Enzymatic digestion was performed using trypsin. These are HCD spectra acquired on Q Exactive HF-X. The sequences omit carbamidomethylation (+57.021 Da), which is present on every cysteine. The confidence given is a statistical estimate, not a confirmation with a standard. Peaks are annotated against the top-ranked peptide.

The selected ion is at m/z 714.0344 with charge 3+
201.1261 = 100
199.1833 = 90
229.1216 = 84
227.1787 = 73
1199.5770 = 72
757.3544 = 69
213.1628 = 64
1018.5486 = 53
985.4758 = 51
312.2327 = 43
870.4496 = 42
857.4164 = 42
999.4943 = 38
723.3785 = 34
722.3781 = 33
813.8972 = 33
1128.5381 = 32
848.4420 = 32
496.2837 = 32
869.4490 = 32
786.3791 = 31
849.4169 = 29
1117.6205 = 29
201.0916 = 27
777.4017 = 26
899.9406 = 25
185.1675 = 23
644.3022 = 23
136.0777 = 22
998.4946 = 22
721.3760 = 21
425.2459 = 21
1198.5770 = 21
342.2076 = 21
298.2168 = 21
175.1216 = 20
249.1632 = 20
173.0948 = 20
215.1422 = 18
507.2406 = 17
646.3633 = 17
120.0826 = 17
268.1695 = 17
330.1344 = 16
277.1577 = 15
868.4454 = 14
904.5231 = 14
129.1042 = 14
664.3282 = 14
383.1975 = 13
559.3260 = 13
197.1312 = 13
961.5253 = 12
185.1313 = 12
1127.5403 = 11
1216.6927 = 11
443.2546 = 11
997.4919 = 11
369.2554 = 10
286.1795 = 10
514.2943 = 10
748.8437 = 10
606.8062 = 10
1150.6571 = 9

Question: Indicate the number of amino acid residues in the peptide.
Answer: It has 20 residues.

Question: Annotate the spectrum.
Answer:
175.1216  y1
201.1261  a2
229.1216  b2
268.1695  internal-LTA-H2O
286.1795  internal-LTA
342.2076  b3
425.2459  b4-H2O
443.2546  b4
496.2837  b5-H2O
507.2406  y4
514.2943  b5
606.8062  y11 2+
644.3022  y5
748.8437  y14-NH3 2+
757.3544  y14 2+
786.3791  y7
813.8972  y15 2+
849.4169  y16 2+
857.4164  y8
899.9406  y17 2+
985.4758  y9

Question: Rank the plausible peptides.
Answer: DILTALGEDNIQAAAHCATR
Reliability: probable
Alternative assignments: none in contention
Looks chimeric with: VLVVGLAMSGVNAAK [z=2] - b2 213.1628, b3 312.2327, y6 559.3260, y7 646.3633, y8 777.4017, y9 848.4420, y10 961.5253, y11 1018.5486, y12 1117.6205, y13 1216.6927